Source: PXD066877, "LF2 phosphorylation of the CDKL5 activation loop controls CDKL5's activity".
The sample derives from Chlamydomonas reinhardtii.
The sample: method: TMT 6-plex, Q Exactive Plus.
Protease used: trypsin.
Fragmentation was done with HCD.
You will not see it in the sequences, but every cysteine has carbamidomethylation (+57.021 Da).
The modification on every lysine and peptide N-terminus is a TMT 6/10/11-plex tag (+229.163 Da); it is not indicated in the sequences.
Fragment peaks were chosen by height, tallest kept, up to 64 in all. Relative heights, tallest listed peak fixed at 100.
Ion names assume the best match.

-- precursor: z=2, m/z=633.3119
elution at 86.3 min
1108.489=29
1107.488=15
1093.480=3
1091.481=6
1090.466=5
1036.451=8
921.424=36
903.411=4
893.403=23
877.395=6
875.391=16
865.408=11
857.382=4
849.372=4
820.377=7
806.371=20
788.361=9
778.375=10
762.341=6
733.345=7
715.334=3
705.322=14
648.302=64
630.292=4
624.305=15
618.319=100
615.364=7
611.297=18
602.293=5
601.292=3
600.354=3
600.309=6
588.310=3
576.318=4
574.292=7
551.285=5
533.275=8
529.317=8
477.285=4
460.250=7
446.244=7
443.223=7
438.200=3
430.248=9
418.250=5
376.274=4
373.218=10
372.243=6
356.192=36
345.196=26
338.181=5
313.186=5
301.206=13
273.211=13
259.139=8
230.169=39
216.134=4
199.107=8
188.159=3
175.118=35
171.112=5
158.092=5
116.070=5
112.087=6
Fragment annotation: 175.118 y1 +R, 373.218 y3 +PT, 460.250 y4 +S, 618.319 y6 +GT, 733.345 y7 +D, 820.377 y8 +S, 921.424 y9 +T, 345.196 b1 +D, 446.244 b2 +T, 533.275 b3 +S, 648.302 b4 +D, 705.322 b5 +G, 806.371 b6 +T, 893.403 b7 +S, 158.092 y1-17, 259.139 y2-17, 356.192 y3-17, 443.223 y4-17, 600.309 y6-18, 601.292 y6-17, 715.334 y7-18, 903.411 y9-18, 630.292 b4-18, 788.361 b6-18, 875.391 b7-18, 418.250 a2, 778.375 a6, 865.408 a7, 624.305 parent-18^2, 171.112 internal-PT-28, 199.107 internal-PT, 112.087 imm R-17, 230.169 whole tag
Call: DTSDGTSPTR
ID confidence: very high, 99%
Modified residues: only the fixed ones; Molecular formula: C47[13C]4H85N14[15N]O22; Error: -0.4 ppm; Matched intensity: 72%; Bonds covered: 8 of 9; Source protein: Uncharacterized protein (CHLRE_02g095149v5, A0A2K3E1X6); Position in protein: 48-57; Observed mass: 1264.609 Da